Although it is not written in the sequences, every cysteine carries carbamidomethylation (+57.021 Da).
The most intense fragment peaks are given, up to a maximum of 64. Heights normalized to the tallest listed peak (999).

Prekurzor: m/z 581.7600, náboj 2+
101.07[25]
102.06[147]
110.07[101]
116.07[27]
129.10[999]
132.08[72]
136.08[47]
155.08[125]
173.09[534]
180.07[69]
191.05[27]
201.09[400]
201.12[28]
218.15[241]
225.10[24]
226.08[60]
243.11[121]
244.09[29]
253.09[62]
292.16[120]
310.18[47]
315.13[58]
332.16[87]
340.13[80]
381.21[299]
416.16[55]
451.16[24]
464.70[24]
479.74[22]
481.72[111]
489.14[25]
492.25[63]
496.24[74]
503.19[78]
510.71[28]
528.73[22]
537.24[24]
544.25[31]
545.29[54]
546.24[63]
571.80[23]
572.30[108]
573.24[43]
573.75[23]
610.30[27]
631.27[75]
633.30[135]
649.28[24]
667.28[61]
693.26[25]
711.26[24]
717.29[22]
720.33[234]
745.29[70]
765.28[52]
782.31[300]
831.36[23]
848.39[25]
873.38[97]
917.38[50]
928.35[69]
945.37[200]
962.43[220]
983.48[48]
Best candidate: AENQSHDYKA, 99%
Modified residues: none; Formula: C48H71N15O19; Calculated monoisotopic mass: 1161.5051 Da; Mass error: +0.3 ppm; Share of listed intensity explained: 64%; Protein: Telomere-associated protein RIF1 (RIF1, Q5UIP0); Location: 1597-1606; Taxon: Homo sapiens; Precursor neutral mass: 1161.505 Da; Stretches of unproven order: none
Peak annotations: [(101.07, "Q immonium"), (102.06, "E immonium"), (110.07, "H immonium"), (136.08, "Y immonium"), (173.09, "a2"), (201.09, "b2"), (201.12, "y2-NH3"), (218.15, "y2"), (225.10, "internal-SH"), (226.08, "internal-EN-H2O"), (243.11, "internal-NQ"), (244.09, "internal-EN"), (253.09, "internal-HD"), (292.16, "internal-YK"), (315.13, "b3"), (340.13, "internal-SHD"), (381.21, "y3"), (416.16, "internal-HDY"), (481.72, "y8²⁺"), (496.24, "y4"), (503.19, "internal-SHDY"), (528.73, "b9-NH3²⁺"), (537.24, "b9²⁺"), (544.25, "internal-HDYK"), (546.24, "y9²⁺"), (573.24, "precursor-NH3²⁺"), (633.30, "y5"), (667.28, "b6"), (720.33, "y6"), (765.28, "b7-NH3"), (782.31, "b7"), (831.36, "y7-NH3"), (848.39, "y7"), (928.35, "b8-NH3"), (945.37, "b8"), (962.43, "y8")]

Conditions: Sample: Homo sapiens. HLA class I peptidomes were profiled by immunoprecipitation and LC-MS/MS across several cancer cell lines and primary fibroblasts to examine how protein abundance and turnover shape antigen presentation. Peptides from multiple allelic binding specificities were identified, and binding motifs were determined. Sample details: strain: HCT116; material: cells; extract: HLA class I bound peptides (immunoprecipitation); method: Q Exactive. MS/MS fragmentation: HCD.